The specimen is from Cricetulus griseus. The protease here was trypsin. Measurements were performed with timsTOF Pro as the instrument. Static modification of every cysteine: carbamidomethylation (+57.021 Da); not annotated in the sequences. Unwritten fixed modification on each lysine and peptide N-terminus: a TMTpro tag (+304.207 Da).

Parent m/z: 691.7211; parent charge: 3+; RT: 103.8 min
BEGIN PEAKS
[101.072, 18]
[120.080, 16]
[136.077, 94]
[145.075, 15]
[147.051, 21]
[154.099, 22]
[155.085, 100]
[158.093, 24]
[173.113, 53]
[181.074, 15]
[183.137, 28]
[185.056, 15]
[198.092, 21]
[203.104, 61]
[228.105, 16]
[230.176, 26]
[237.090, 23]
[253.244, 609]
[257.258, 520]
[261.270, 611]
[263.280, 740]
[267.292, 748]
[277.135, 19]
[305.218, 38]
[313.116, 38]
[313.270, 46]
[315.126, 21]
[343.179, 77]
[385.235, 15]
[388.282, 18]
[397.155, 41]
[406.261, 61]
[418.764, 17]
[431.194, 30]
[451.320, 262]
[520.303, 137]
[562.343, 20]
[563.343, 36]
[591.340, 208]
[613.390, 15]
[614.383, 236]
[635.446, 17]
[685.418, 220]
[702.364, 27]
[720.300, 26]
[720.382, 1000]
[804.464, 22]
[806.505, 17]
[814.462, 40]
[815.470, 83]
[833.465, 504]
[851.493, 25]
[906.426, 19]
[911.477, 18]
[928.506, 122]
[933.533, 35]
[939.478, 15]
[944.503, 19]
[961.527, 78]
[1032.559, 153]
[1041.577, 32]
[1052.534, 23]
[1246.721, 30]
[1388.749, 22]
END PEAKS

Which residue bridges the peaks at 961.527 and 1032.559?
Between the peaks lies a gap of 71.032, matching alanine (A), for which the residue mass is 71.037.

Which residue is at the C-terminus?
Lysine [K].

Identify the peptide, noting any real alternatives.
TNAEIQAINEAYK, confident, 99%

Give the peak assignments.
720.382: b4
833.465: b5
451.320: y1
614.383: y2
685.418: y3
591.340: b3
1032.559: b7
520.303: b2
928.506: y5
136.077: Y immonium
961.527: b6
406.261: b1
814.462: y4
563.343: a3
933.533: a6
1041.577: y6
702.364: b4-H2O
944.503: b6-NH3
911.477: y5-NH3
101.072: Q immonium

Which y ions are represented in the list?
y1, y2, y3, y4, y5 and y6.

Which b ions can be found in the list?
b1, b2, b3, b4, b5, b6 and b7.

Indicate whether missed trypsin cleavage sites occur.
No site was missed.

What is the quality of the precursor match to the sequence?
The calculated m/z is 691.7206, so the error is +0.7 ppm.